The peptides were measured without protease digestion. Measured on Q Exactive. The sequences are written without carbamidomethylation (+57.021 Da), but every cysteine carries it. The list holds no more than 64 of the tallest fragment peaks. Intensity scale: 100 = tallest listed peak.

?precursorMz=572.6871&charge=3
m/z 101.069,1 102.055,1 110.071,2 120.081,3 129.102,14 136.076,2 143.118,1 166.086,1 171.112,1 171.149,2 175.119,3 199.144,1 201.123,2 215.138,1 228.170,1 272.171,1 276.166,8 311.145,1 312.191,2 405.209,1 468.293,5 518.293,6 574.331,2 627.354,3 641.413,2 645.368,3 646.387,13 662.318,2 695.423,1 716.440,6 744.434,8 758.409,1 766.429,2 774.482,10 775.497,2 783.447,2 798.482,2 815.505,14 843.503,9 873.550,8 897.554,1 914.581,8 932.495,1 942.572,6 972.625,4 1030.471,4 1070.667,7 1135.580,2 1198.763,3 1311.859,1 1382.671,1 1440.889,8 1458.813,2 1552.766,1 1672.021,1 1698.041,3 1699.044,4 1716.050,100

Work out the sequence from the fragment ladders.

A neutral mass of 1715.039 Da follows from the precursor at m/z 572.6871 with charge 3+.

y ladder (C-terminus first), start = water + proton (19.018):
y1 175.119: +156.101 = R
y2 276.166: +101.047 = T
y3 405.209: +129.043 = E
y4 518.293: +113.084 = L/I
y5 646.387: +128.094 = K
y6 774.482: +128.095 = K
y7 873.550: +99.068 = V
y8 972.625: +99.075 = V
From the last y ion to the intact peptide (MH+): 743.42 = a gap that this step does not resolve

With a proton (1.007) as the starting point, the b ladder from the N-terminus reads:
b? 574.331: +573.324 = a gap that this step does not resolve
b? 645.368: +71.037 = A
b? 744.434: +99.066 = V
b? 843.503: +99.069 = V
b? 942.572: +99.069 = V
b? 1070.667: +128.095 = K
b? 1198.763: +128.096 = K
b? 1440.889: +242.126 = a gap that may be E + L/I, or K + N (this step gives no order)
The gap from the last b ion to the whole peptide (MH+, less water) is 257.15, which corresponds to a gap that may be E + K, or R + T (this step gives no order)

Sequence with mass gaps: [573.324 Da]AVVVKKLETR. I and L are not distinguished.

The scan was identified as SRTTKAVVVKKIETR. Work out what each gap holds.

573.324 = SRTTK (calculated 573.323)
The whole peptide comes to 1715.042 Da, against 1715.039 measured.

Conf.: almost certain
Annotated peaks: immonium E = 102.055, y1 = 175.119, y2 = 276.166, y3 = 405.209, y4 = 518.293, b5 = 574.331, b6-H2O = 627.354, b6 = 645.368, y5 = 646.387, a7 = 716.440, b7 = 744.434, y6 = 774.482, a8 = 815.505, b8 = 843.503, y7 = 873.550, a9 = 914.581, b9 = 942.572, y8 = 972.625, b10 = 1070.667, b11 = 1198.763, b13 = 1440.889, parent = 1716.050